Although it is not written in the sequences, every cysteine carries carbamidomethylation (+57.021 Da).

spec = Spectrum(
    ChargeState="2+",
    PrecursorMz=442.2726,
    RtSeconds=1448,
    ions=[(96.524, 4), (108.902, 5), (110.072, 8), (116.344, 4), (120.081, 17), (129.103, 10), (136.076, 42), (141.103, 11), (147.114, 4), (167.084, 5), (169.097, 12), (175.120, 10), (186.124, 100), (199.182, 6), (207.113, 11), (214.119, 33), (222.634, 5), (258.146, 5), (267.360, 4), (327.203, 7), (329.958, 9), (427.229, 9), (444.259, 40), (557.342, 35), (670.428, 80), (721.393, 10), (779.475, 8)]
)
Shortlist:
  NVILPTAR - 98%
Modifications: none
Formula: C39H70N12O11
Share of listed intensity explained: 64%
Precursor neutral mass: 882.531 Da
Stretches of unproven order: N1-V2, P5-A7
Ions assigned:
| m/z | ion |
|---|---|
| 175.120 | y1 |
| 444.259 | y4 |
| 222.634 | y4^2+ |
| 557.342 | y5 |
| 670.428 | y6 |
| 214.119 | b2 |
| 327.203 | b3 |
| 427.229 | y4-NH3 |
| 186.124 | a2 |

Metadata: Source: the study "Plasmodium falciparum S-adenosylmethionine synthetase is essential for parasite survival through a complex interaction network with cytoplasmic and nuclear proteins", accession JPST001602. The sample: organism: Plasmodium falciparum; strain: NF54; extract: streptavidin pull-down of biotinylated proteins; method: nanoLC-MS/MS Orbitrap Exploris 480 DDA positive mode. Enzyme used for proteolysis: trypsin. Tandem mass spectra were obtained by HCD.